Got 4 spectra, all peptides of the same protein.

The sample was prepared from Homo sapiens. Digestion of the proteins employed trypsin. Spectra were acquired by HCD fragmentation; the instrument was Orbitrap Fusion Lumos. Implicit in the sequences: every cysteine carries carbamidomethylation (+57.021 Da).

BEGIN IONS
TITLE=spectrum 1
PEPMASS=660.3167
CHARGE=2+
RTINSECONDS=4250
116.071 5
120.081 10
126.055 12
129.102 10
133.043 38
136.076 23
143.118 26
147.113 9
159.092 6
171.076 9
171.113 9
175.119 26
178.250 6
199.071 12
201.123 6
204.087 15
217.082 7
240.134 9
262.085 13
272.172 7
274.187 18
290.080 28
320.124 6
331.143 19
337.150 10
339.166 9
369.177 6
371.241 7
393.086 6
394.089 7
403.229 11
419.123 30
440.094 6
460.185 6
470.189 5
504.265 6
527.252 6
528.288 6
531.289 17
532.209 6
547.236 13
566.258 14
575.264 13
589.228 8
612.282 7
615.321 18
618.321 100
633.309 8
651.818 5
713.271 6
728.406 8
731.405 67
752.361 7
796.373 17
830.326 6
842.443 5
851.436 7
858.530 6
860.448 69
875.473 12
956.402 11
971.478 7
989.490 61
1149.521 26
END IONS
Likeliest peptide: GLCEEISQEVR
Reliability: 0.99
Peak annotations:
imm C(cam) 133.043
a2 143.118
b2 171.113
y1 175.119
IS internal 201.123
CE-CO internal 262.085
y2 274.187
CE internal 290.080
b3 331.143
y3 403.229
CEE internal 419.123
b4 460.185
y4 531.289
LCEE internal 532.209
y9-H2O++ 566.258
y9++ 575.264
b5 589.228
y5 618.321
y6 731.405
y7-H2O 842.443
y7 860.448
y8-H2O 971.478
y8 989.490
y9 1149.521

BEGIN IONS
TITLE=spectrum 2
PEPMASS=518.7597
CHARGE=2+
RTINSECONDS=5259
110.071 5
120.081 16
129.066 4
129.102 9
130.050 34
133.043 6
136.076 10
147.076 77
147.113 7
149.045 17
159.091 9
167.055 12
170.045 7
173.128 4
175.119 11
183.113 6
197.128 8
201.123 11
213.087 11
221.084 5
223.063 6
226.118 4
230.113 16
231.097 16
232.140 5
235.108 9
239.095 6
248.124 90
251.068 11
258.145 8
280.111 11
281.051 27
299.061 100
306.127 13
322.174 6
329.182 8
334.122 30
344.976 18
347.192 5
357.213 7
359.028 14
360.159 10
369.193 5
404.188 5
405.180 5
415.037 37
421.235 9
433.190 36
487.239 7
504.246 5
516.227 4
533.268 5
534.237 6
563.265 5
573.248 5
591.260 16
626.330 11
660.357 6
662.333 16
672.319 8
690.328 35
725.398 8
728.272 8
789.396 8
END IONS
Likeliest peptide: M[Oxidation]WVTGVVTQ
Reliability: 0.95
Peak annotations:
y1-H2O 129.066
y1-NH3 130.050
y1 147.076
imm W 159.091
VT-CO internal 173.128
VT-H2O internal 183.113
VT internal 201.123
y2-H2O 230.113
y2-NH3 231.097
y2 248.124
VTG internal 258.145
a2 306.127
y3-H2O 329.182
b2 334.122
y3 347.192
VTGV internal 357.213
b3-CH4SO 369.193
b3 433.190
b4-H2O 516.227
b4 534.237
a5 563.265
b5-H2O 573.248
b5 591.260
b6-CH4SO 626.330
a6 662.333
b6-H2O 672.319
b6 690.328
b7-CH4SO 725.398
b7 789.396

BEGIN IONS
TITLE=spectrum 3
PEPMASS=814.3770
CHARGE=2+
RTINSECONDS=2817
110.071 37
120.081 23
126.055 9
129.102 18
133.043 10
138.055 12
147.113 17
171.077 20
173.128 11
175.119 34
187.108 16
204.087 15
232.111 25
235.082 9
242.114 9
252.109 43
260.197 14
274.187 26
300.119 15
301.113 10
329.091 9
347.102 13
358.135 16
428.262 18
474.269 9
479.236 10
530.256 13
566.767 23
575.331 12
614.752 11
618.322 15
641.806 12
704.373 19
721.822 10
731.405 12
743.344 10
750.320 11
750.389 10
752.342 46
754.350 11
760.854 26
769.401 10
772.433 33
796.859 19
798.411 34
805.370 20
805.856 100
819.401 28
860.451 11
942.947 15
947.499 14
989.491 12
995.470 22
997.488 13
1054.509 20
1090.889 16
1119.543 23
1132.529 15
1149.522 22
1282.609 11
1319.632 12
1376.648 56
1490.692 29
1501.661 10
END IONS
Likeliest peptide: HNGGLCEEISQEVR
Reliability: 0.99
Peak annotations:
imm H 110.071
imm C(cam) 133.043
y1 175.119
b2-NH3 235.082
b2 252.109
y2 274.187
b5 479.236
y5 618.322
y6 731.405
prec-H2O++ 805.370
y7 860.451
y8 989.491
y9 1149.522
y11 1319.632
y12 1376.648
y13 1490.692

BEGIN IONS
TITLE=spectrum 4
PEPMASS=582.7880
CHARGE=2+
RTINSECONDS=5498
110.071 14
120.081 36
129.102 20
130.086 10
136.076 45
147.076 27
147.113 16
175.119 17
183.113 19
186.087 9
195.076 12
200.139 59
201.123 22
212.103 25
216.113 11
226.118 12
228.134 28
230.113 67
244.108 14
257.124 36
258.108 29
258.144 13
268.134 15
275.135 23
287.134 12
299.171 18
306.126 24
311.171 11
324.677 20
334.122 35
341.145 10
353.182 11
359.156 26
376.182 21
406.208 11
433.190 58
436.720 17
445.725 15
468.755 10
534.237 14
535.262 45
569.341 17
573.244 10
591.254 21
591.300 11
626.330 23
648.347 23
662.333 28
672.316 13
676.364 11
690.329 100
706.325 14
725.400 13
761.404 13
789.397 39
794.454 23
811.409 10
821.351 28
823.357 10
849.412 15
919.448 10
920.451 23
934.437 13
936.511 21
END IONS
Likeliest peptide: M[Oxidation]WVTGVVTQGA
Reliability: 0.95
Peak annotations:
y2 147.076
y3-H2O 257.124
y3-NH3 258.108
VTG internal 258.144
y3 275.135
TQG internal 287.134
a2 306.126
b2 334.122
y4-NH3 359.156
y4 376.182
b3 433.190
b4 534.237
b5-H2O 573.244
b5 591.254
b6-CH4SO 626.330
a6 662.333
b6-H2O 672.316
b6 690.329
b7-CH4SO 725.400
a7 761.404
b7 789.397

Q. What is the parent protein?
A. Lactadherin (MFGE8, Q08431).

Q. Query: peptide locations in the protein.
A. HNGGLCEEISQEVR (33-46), GLCEEISQEVR (36-46), MWVTGVVTQ (136-144), MWVTGVVTQGA (136-146).

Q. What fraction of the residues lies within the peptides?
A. 25/387 residues (6%).